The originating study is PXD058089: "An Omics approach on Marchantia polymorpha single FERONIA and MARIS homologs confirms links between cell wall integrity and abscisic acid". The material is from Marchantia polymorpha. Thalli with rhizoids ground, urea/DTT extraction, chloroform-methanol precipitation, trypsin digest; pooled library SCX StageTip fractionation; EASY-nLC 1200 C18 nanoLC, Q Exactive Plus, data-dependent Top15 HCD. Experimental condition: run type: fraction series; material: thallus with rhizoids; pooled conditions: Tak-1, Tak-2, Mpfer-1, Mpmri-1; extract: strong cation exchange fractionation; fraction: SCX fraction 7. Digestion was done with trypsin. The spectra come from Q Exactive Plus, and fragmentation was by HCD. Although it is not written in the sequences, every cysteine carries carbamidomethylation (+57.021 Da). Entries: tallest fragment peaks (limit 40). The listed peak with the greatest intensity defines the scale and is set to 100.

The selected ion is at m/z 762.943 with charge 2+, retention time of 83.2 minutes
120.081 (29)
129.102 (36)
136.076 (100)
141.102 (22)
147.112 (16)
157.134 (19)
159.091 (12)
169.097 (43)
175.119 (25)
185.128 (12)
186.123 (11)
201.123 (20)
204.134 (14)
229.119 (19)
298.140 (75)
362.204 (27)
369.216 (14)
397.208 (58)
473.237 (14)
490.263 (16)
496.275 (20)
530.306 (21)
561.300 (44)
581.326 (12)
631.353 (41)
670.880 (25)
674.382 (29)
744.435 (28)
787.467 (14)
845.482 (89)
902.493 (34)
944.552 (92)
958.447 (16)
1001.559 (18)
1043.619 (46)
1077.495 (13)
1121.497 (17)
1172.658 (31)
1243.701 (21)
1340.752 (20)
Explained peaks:
- y1, 175.119
- y4, 530.306
- y5, 631.353
- y6, 744.435
- y7, 845.482
- y8, 944.552
- y9, 1043.619
- y10, 1172.658
- y11, 1243.701
- y12, 1340.752
- y12²⁺, 670.880
- b2, 185.128
- b6, 581.326
- a2, 157.134
- internal PAE, 298.140
- internal PAEV, 397.208
- internal PAEVV, 496.275
Match: ALPAEVVTLTNLQR, 0.99
Elemental formula: C67H117N19O21; Calculated mass: 1523.8671 Da; Bond coverage: 10 of 13; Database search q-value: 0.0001; Taxon: Marchantia polymorpha; Neutral mass: 1523.871 Da